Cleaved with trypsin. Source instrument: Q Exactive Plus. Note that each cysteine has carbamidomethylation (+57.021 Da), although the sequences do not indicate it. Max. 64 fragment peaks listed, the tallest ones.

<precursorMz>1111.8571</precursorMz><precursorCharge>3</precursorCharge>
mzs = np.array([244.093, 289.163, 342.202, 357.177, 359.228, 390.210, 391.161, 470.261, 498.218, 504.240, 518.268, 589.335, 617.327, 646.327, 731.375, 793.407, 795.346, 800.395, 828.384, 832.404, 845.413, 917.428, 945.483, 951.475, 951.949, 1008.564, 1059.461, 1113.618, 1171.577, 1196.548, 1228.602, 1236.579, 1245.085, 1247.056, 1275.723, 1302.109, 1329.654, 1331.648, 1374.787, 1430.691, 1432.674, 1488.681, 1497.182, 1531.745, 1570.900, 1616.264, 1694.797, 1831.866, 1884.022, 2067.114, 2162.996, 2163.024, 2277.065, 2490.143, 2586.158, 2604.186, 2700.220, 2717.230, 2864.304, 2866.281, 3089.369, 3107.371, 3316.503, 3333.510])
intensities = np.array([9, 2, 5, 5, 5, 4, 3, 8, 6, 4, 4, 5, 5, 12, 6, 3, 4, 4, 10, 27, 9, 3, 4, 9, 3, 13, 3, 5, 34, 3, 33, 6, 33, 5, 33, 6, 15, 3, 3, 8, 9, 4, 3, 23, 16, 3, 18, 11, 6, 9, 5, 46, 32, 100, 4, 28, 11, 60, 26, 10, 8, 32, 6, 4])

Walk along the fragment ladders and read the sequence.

The precursor has m/z 1111.8571 and charge 3+, which gives a neutral mass of 3332.549 Da.

y-ion series, C-terminus onward, starting at 19.018 (water plus a proton):
y? 289.163: +270.145 = possibly N + R
y? 390.210: +101.047 = T
y? 518.268: +128.058 = Q
y? 646.327: +128.059 = Q
y? 832.404: +186.077 = W
y? 945.483: +113.079 = L/I
y? 1171.577: +226.094 = possibly E + P
y? 1228.602: +57.025 = G
y? 1329.654: +101.052 = T
y? 1430.691: +101.037 = T
y? 1531.745: +101.054 = T
y? 1694.797: +163.052 = Y
y? 1831.866: +137.069 = H
y? 2163.024: +331.158 = an open gap
y? 2277.065: +114.041 = N
y? 2717.230: +440.165 = an open gap
y? 2864.304: +147.074 = F
y? 3107.371: +243.067 = possibly D + Q, or E + N
What is left from the last y ion to MH+: 226.19 = a gap consistent with L/I + L/I

The b series goes from the N-terminus, and its starting value is a proton (1.007):
b? 342.202: +341.195 = an open gap
b? 470.261: +128.059 = Q
b? 617.327: +147.066 = F
b? 731.375: +114.048 = N
b? 845.413: +114.038 = N

Joining the ladders at b 342.202 and y 3107.371: 115.01 = D
Joining the ladders at b 845.413 and y 2277.065: 212.09 = possibly D + P

Putting the steps together: [226.19]DQFNN[212.09]N[331.158]HYTTTG[226.094]LWQQT[270.145]. This is not a full sequence. Leu and Ile weigh the same, so both are written L.

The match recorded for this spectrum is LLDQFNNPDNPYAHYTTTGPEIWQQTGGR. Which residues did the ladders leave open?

LL weighs 226.168, for the gap of 226.19.
PD weighs 212.080, for the gap of 212.09.
PYA weighs 331.153, for the gap of 331.158.
PE weighs 226.095, for the gap of 226.094.
GGR weighs 270.144, for the gap of 270.145.
Whole peptide: calculated 3332.549 Da, measured 3332.549.

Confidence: 0.99
Labelled peaks:
244.093,DQ internal
289.163,y3
342.202,b3
357.177,LDQ internal
390.210,y4
391.161,DQF internal
470.261,b4
518.268,y5
589.335,a5
617.327,b5
646.327,y6
731.375,b6
828.384,b7-NH3
832.404,y7
845.413,b7
945.483,y8
951.949,y17(2+)
1171.577,y10
1196.548,y21(2+)
1228.602,y11
1236.579,y22-NH3(2+)
1245.085,y22(2+)
1302.109,y23(2+)
1329.654,y12
1430.691,y13
1432.674,y25(2+)
1531.745,y14
1694.797,y15
1831.866,y16
2162.996,b19
2163.024,y19
2277.065,y20
2586.158,y23-NH3
2700.220,y24-NH3
2717.230,y24
2864.304,y25
3089.369,y27-H2O
3107.371,y27